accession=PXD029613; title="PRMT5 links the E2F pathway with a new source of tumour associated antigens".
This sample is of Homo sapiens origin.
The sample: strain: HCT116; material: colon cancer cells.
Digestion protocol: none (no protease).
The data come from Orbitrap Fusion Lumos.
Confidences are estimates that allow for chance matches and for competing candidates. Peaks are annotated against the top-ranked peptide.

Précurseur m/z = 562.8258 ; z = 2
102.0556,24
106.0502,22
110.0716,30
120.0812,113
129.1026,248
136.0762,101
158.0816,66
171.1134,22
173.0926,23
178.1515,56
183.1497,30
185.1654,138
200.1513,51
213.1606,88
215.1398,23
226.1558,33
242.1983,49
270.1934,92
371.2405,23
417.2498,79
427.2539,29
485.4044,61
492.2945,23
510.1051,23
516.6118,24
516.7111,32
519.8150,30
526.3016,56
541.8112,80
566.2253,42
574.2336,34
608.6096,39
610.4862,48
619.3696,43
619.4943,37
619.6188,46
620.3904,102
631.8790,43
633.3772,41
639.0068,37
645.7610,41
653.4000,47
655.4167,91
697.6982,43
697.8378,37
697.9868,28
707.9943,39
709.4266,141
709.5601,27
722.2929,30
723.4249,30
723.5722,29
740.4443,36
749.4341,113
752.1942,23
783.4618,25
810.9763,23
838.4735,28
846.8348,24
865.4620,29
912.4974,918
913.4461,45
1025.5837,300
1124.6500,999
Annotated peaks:
immonium E 102.0556
immonium F 120.0812
immonium Y 136.0762
y2-H2O 171.1134
a2 185.1654
b2 213.1606
y4 492.2945
y5 620.3904
y6 749.4341
y7 912.4974
y8 1025.5837
precursor 1124.6500
Hits:
#1 VLYEKRFGL - 0.99
Modified residues: none | Molecular formula: C54H85N13O13 | Theoretical neutral mass: 1123.6390 Da | Error: -1.7 ppm | Bonds covered: 5 of 8 | Protein match: 1,25-dihydroxyvitamin D(3) 24-hydroxylase, mitochondrial (CYP24A1, Q07973) | Species: Homo sapiens | Neutral mass: 1123.637 Da